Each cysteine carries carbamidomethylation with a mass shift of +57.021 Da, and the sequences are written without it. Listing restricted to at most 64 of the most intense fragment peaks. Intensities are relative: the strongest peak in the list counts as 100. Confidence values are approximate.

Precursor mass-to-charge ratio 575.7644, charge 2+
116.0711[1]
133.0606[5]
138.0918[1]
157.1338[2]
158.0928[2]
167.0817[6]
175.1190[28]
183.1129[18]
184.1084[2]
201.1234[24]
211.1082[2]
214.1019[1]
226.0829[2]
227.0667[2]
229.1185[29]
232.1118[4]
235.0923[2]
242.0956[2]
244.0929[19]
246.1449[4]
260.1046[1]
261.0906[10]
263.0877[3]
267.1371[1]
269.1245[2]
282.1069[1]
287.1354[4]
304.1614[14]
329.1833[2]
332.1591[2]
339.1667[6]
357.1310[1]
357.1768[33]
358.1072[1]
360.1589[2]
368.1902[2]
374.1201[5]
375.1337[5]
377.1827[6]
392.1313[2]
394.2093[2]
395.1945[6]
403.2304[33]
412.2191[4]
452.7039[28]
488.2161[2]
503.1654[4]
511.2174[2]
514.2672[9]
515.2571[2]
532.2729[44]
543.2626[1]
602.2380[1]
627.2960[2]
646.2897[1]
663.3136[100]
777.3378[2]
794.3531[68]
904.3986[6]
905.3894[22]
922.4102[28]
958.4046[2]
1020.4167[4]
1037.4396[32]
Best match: LDQMMEVER
Confidence: 0.99
PTMs: none | Molecular formula: C46H79N13O17S2 | Backbone bonds with an ion: 8 of 8 | Species: Homo sapiens | Stretches of unproven order: none
Peaks accounted for: 158.0928 [y(1)-NH3]; 175.1190 [y(1)]; 201.1234 [a(2)]; 211.1082 [b(2)-H2O]; 229.1185 [b(2)]; 232.1118 [int(QM-CO)]; 235.0923 [int(MM-CO)]; 244.0929 [int(DQ)]; 260.1046 [int(QM)]; 261.0906 [int(ME)]; 263.0877 [int(MM)]; 287.1354 [y(2)-NH3]; 304.1614 [y(2)]; 329.1833 [a(3)]; 332.1591 [y(5) 2+]; 339.1667 [b(3)-H2O]; 357.1768 [b(3)]; 360.1589 [int(MEV)]; 374.1201 [int(MME-H2O)]; 375.1337 [int(DQM)]; 392.1313 [int(MME)]; 403.2304 [y(3)]; 452.7039 [y(7)-H2O 2+]; 488.2161 [b(4)]; 514.2672 [y(4)-H2O]; 532.2729 [y(4)]; 646.2897 [y(5)-NH3]; 663.3136 [y(5)]; 794.3531 [y(6)]; 904.3986 [y(7)-H2O]; 905.3894 [y(7)-NH3]; 922.4102 [y(7)]; 958.4046 [b(8)-H2O]; 1020.4167 [y(8)-NH3]; 1037.4396 [y(8)]

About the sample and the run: Source species: Homo sapiens. Cleaved with trypsin. Peptide fragmentation: HCD.